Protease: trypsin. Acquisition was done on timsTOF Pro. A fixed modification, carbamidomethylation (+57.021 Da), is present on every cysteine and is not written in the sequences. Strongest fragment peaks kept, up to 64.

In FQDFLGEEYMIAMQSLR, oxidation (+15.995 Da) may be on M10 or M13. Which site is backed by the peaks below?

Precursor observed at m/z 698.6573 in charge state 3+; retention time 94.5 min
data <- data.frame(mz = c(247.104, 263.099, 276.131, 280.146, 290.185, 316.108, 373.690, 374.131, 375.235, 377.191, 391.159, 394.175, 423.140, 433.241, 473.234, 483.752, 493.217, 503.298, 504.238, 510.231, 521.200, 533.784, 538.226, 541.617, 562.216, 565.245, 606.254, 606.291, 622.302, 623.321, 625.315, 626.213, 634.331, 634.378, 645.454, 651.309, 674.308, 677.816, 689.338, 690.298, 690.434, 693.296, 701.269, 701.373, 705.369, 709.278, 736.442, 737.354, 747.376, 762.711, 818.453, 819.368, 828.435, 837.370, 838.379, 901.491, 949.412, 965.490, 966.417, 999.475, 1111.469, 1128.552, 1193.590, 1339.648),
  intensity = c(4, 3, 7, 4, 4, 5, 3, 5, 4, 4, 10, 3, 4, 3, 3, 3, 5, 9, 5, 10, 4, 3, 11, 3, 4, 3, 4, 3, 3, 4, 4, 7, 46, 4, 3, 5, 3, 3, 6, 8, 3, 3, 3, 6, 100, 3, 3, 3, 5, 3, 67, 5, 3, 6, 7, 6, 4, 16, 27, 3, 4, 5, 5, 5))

It is M10, and not M13, that fits y5+ at 634.331, y6+ at 705.369 and y7+ at 818.453. Site assignment: M10 (FQDFLGEEYM[Oxidation]IAMQSLR).

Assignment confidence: high, 99%
Matched peaks: 375.235 = y3+, 503.298 = y4+, 634.331 = y5+, 705.369 = y6+, 818.453 = y7+, 965.490 = y8+, 1128.552 = y9+, 276.131 = b2+, 391.159 = b3+, 538.226 = b4+, 651.309 = b5+, 837.370 = b7+, 966.417 = b8+, 901.491 = y8-CH4SO+, 1193.590 = y10-CH4SO+, 374.131 = b3-NH3+, 521.200 = b4-NH3+, 819.368 = b7-H2O+, 1111.469 = b9-H2O+, 510.231 = a4+, 623.321 = a5+, 263.099 = internal DF